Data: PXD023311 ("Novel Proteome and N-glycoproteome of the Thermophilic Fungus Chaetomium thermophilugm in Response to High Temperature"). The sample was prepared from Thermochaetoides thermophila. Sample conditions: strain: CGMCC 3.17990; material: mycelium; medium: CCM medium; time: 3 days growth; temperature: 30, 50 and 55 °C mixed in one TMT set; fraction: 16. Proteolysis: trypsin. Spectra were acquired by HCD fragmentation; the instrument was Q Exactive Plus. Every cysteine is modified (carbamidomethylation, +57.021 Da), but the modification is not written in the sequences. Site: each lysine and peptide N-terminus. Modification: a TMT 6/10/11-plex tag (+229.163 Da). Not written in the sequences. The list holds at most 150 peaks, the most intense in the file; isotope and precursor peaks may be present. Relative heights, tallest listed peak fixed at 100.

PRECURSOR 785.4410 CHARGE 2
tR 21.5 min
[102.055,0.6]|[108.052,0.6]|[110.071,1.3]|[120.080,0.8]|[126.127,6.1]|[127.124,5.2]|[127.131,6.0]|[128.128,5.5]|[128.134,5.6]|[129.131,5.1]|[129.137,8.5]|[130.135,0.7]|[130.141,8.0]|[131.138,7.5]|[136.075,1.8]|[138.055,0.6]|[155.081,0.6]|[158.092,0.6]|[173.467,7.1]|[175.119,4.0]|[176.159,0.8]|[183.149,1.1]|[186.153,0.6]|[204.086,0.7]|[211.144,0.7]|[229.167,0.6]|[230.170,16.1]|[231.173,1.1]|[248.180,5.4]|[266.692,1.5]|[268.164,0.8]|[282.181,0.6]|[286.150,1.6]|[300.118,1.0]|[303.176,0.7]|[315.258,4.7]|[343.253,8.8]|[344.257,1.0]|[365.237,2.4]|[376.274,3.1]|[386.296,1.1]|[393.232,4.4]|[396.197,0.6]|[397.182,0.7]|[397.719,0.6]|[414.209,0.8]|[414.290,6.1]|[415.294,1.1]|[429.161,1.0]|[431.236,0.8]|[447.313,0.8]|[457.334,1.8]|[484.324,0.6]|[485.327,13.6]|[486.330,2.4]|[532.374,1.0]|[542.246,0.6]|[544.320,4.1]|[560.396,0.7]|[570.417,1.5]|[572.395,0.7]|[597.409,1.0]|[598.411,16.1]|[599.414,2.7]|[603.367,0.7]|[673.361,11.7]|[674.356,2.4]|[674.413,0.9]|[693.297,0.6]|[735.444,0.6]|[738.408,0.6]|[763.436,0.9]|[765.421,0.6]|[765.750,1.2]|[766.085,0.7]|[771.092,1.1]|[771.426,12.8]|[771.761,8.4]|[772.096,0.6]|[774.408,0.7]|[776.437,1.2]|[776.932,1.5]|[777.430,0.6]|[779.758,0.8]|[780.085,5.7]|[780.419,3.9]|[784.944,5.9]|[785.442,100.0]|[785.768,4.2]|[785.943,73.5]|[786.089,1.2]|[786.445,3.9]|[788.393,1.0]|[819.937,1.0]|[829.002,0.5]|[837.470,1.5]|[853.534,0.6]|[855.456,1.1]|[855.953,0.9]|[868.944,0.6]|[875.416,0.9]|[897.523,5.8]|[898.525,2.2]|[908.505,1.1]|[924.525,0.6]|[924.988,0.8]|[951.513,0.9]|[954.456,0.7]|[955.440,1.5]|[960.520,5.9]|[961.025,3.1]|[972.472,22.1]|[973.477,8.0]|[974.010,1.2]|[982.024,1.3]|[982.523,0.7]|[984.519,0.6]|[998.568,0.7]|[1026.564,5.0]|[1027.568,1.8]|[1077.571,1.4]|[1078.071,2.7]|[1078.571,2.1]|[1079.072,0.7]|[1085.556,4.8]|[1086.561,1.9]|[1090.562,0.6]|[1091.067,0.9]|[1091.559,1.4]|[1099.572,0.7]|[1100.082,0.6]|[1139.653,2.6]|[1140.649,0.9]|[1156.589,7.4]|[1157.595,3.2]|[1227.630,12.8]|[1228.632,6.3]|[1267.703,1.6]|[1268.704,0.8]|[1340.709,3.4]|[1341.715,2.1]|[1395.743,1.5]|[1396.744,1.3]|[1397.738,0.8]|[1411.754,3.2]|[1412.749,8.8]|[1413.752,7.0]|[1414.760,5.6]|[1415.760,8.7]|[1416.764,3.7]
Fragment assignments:
prec++: 785.442
prec++ isotope: 785.943
y8: 972.472
b4: 598.411
tag ion: 230.170
b3: 485.327
y11: 1227.630
y5: 673.361
b1: 343.253
reporter: 129.137
y8 isotope: 973.477
reporter: 130.141
reporter: 131.138
y10: 1156.589
y11 isotope: 1228.632
reporter: 126.127
b2: 414.290
reporter: 127.131
b7: 897.523
reporter: 128.134
reporter: 128.128
reporter: 127.124
reporter: 129.131
b8: 1026.564
y9: 1085.556
a1: 315.258
y4: 544.320
y1: 175.119
prec++ 2nd isotope: 786.445
y10 isotope: 1157.595
b4 isotope: 599.414
b9: 1139.653
b3 isotope: 486.330
b7 isotope: 898.525
y9 isotope: 1086.561
b8 isotope: 1027.568
a3: 457.334
y2-NH3: 286.150
b10: 1267.703
y8-NH3: 955.440
prec-NH3++: 776.932
a4: 570.417
prec-H2O++: 776.437
a2: 386.296
int LP-CO: 183.149
b2 isotope: 415.294
tag ion isotope: 231.173
y6: 788.393
b1 isotope: 344.257
int PSD: 300.118
int PSDE: 429.161
b9 isotope: 1140.649
y7: 875.416
y3-NH3: 414.209
y3: 431.236
b10 isotope: 1268.704
y2: 303.176
y8-H2O: 954.456
a8: 998.568
int LP: 211.144
reporter: 130.135
prec-NH3++ isotope: 777.430
imm. E: 102.055
int ALP: 282.181
int PSDEL: 542.246
y1-NH3: 158.092
Best hit: LAALPSDELQQR
Reliability: confident
Other contenders: none
Mods: only the fixed ones
Molecular formula: C65[13C]4H117N18[15N]O22
Explained intensity: 72%
Organism: Chaetomium thermophilum
Neutral mass: 1568.867 Da
Order taken from the database: none